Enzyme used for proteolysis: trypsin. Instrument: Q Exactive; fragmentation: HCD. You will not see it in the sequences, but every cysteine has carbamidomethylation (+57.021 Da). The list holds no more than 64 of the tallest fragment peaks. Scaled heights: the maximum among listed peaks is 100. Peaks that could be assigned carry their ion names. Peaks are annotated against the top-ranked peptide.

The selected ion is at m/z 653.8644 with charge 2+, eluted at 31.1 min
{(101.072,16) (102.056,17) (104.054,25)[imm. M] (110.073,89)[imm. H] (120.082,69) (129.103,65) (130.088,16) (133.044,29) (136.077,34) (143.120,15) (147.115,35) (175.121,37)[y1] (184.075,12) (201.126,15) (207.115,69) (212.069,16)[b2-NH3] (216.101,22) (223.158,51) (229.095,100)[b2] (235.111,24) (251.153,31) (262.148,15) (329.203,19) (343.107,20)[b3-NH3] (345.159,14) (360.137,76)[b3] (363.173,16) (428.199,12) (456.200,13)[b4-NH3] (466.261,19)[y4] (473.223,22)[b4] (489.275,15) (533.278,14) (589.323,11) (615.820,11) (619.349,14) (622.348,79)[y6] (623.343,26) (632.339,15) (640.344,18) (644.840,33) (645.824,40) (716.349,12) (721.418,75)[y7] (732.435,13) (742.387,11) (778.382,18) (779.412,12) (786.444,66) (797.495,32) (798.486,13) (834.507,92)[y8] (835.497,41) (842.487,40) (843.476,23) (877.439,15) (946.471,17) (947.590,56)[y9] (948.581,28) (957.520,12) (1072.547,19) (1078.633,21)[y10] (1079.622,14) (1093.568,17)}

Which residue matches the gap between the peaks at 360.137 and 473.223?
The interval measures 113.086 and matches leucine or isoleucine (L/I), residue mass 113.084.

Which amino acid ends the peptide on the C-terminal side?
Residue: arginine (R).

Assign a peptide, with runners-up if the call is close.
{"NNMLLVGVHGPR": "99%"}

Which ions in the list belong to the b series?
b2, b3 and b4.

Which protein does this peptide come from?
Filamin-A (FLNA, P21333), residues 2587 to 2598.